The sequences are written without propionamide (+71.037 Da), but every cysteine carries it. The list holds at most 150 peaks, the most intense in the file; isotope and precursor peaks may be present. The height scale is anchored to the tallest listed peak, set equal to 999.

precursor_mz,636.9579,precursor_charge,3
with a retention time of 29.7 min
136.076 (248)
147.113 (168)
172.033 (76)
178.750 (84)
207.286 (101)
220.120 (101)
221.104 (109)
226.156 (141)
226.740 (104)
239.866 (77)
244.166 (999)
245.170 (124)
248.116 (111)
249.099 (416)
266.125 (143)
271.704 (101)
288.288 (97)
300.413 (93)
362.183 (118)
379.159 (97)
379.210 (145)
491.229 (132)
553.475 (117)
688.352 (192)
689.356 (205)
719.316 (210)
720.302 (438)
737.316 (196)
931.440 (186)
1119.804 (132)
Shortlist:
#1 QHLENDPGSNEDTDIPK 0.90
Modified residues: none
Calculated monoisotopic mass: 1907.8497 Da
Precursor mass error: +1.1 ppm
Cleavages seen: 6 of 16
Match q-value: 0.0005
Protein: Thioredoxin-like protein 1 (TXNL1, O43396)
Precursor neutral mass: 1907.852 Da
Fragment matches:
147.11: y1
226.16: y2-H2O
244.17: y2
245.17: y2 iso1
248.12: b2-H2O
249.10: b2-NH3
266.13: b2
362.18: b3-NH3
379.21: b3
491.23: b4-NH3
688.35: y6
719.32: b6-H2O
720.30: b6-NH3
931.44: y8

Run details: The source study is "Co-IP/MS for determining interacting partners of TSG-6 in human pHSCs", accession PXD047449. Species sampled: Homo sapiens. Recorded for this sample: material: primary hepatic stellate cells; treatment: vehicle (PBS); time: 1 h; extract: anti-His tag co-immunoprecipitation. Proteolysis was carried out with trypsin. Spectra from Orbitrap Fusion, fragmentation method HCD.